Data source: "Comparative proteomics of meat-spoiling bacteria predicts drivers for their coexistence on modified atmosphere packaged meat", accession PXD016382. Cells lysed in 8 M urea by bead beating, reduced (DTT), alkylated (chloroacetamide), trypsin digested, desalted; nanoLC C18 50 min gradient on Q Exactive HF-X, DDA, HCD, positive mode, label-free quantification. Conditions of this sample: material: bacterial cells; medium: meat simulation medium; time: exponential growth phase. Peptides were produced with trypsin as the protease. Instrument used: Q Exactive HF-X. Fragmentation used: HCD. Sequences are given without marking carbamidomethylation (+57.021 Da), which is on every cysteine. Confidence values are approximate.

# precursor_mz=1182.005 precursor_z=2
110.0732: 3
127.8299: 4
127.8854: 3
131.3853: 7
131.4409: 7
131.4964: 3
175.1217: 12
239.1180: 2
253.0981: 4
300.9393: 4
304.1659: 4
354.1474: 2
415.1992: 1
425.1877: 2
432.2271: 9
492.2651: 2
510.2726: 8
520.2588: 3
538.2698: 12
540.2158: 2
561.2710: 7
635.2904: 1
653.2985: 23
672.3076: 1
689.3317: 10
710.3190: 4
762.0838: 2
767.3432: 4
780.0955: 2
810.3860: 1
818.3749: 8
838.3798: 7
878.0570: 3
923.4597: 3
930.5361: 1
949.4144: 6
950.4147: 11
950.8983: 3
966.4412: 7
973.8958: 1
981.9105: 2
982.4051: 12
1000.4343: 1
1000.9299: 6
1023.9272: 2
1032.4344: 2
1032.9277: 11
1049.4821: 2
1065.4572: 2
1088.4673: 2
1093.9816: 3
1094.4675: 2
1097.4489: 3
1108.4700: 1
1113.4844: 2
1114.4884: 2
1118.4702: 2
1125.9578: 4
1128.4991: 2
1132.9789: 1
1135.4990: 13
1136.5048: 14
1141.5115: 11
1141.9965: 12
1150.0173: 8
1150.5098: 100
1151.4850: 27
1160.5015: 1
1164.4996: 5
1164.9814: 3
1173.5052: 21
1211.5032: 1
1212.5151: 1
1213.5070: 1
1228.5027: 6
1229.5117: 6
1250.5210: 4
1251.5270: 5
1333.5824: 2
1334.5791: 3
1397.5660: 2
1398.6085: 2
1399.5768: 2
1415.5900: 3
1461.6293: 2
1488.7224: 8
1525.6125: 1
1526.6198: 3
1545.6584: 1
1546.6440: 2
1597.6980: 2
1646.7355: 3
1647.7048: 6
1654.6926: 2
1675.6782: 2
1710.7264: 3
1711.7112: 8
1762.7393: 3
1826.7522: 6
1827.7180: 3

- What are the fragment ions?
  * 175.1217 = y1 +R
* 304.1659 = y2 +E
* 432.2271 = y3 +Q
* 561.2710 = y4 +E
* 689.3317 = y5 +Q
* 818.3749 = y6 +E
* 949.4144 = y7 +M
* 1135.4990 = y8 +W
* 1250.5210 = y9 +D
* 1397.5660 = y10 +M[Oxidation]
* 981.9105 = y16(2+)
* 1032.4344 = y17(2+) +T
* 538.2698 = b5
* 653.2985 = b6 +D
* 710.3190 = b7 +G
* 767.3432 = b8 +G
* 838.3798 = b9 +A
* 966.4412 = b10 +Q
* 1113.4844 = b11 +M[Oxidation]
* 1228.5027 = b12 +D
* 415.1992 = y3-NH3
* 672.3076 = y5-NH3
* 1118.4702 = y8-NH3
* 1461.6293 = y11-CH4SO
* 1000.4343 = y17-CH4SO(2+)
* 520.2588 = b5-H2O
* 635.2904 = b6-H2O
* 1049.4821 = b11-CH4SO
* 510.2726 = a5
* 810.3860 = a9
* 354.1474 = internal THD
* 110.0732 = imm(H)
* 1114.4884 = b11 isotope
* 1136.5048 = y8 isotope
* 1229.5117 = b12 isotope
* 1251.5270 = y9 isotope

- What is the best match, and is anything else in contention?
  IGETHDGGAQM[Oxidation]DWMEQEQER (confidence 0.99)

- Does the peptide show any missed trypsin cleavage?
  No.

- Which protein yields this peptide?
  Elongation factor G (fusA, A0A1D2JVD7, Brochothrix thermosphacta), residues 40 to 59.

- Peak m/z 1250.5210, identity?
  m/z 1250.5210 corresponds to y9, i.e. the last 9 residues (DWMEQEQER), charge 1+.

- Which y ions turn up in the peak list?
  y1, y2, y3, y4, y5, y6, y7, y8, y9, y10, y16 and y17.